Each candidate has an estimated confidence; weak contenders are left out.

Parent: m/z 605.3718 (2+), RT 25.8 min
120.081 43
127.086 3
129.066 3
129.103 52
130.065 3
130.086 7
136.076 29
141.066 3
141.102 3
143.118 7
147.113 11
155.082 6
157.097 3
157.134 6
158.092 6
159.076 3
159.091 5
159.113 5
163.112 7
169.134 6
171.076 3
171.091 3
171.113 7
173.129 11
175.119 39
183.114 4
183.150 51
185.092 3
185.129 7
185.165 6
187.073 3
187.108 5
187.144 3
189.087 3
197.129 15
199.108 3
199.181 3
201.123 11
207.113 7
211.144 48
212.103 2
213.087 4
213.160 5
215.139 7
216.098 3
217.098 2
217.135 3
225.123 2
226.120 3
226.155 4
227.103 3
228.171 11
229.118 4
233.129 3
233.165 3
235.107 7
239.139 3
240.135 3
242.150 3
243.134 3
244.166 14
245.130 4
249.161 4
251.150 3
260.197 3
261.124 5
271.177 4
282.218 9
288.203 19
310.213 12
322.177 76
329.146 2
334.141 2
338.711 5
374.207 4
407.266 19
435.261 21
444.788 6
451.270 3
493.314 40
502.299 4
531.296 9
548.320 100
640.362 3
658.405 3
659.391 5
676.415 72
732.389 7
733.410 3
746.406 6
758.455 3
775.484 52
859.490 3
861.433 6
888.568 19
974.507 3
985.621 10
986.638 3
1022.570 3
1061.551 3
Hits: {"(pyro)-QLPLVKPYLR": "99%"}
PTMs: cyclisation to pyroglutamate on the N-terminus
Calculated monoisotopic mass: 1208.7281 Da
Precursor mass error: +0.8 ppm
Intensity explained: 65%
Cleavages seen: 8 of 9
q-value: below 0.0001
Marked peaks:
immonium Y	136.076
y1-NH3	158.092
y1	175.119
int. LP-CO	183.150
int. LV-CO	185.165
a2	197.129
b2-H2O	207.113
int. LP	211.144
int. LV	213.160
b2	225.123
int. KP	226.155
int. VK	228.171
int. PY-CO	233.129
int. PY	261.124
y2-NH3	271.177
y2	288.203
int. PLV	310.213
b3	322.177
y5^2	338.711
int. PYL	374.207
a4	407.266
b4	435.261
y7^2	444.788
y3	451.270
y8^2	493.314
y4-NH3	531.296
y4	548.320
y5-NH3	659.391
y5	676.415
y6-NH3	758.455
y6	775.484
y7	888.568
y8	985.621

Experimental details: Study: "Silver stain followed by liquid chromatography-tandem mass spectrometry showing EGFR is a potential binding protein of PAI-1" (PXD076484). In terms of species, the sample is from Homo sapiens. Conditions of this sample: strain: Panc-1; material: pancreatic ductal adenocarcinoma cells; treatment: pull-down with bait Flag-PAI-1; extract: anti-Flag immunoprecipitate. Protein digestion was performed with trypsin. Which instrument and fragmentation? Q Exactive Plus and HCD.